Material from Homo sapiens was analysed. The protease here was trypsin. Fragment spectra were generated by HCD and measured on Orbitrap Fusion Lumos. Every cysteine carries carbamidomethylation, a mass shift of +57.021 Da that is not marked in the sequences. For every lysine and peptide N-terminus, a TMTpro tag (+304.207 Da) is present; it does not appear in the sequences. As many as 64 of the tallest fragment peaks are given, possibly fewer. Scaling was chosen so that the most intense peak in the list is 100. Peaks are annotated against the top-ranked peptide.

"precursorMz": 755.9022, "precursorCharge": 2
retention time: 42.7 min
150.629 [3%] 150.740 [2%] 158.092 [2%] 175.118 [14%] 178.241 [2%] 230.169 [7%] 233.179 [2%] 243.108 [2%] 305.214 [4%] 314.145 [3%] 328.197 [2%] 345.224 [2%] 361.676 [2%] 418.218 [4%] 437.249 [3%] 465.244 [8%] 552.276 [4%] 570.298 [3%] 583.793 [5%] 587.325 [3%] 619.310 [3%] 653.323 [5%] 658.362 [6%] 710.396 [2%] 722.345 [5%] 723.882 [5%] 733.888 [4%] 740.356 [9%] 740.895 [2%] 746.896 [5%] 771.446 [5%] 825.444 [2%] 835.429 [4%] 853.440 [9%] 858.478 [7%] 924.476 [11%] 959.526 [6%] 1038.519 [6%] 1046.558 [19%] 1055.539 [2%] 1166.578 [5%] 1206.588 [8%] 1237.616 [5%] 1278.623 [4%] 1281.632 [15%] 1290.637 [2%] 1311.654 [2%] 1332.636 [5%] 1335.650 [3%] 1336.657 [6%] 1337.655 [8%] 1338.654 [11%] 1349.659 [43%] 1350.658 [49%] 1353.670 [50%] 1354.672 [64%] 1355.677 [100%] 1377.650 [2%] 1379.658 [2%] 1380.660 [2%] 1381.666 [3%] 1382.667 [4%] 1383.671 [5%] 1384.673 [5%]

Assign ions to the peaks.
y1-NH3 158.092; y1 175.118; cleaved tag 305.214; int ANQ 314.145; y3-NH3 328.197; y3 345.224; a1 437.249; b1 465.244; b2 552.276; y5-NH3 570.298; y5 587.325; b3 653.323; y6 658.362; b4-H2O 722.345; b4 740.356; parent-H2O^2 746.896; y7 771.446; a5 825.444; b5-H2O 835.429; b5 853.440; y8 858.478; b6 924.476; y9 959.526; b7 1038.519; y10 1046.558; b8 1166.578; b9 1237.616

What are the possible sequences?
- CSTSIANQAVR: 0.99

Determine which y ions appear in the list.
y1, y3, y5, y6, y7, y8, y9 and y10.

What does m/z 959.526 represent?
m/z: 959.526 | Ion: y9 | Description: the last 9 residues (TSIANQAVR), charge 1+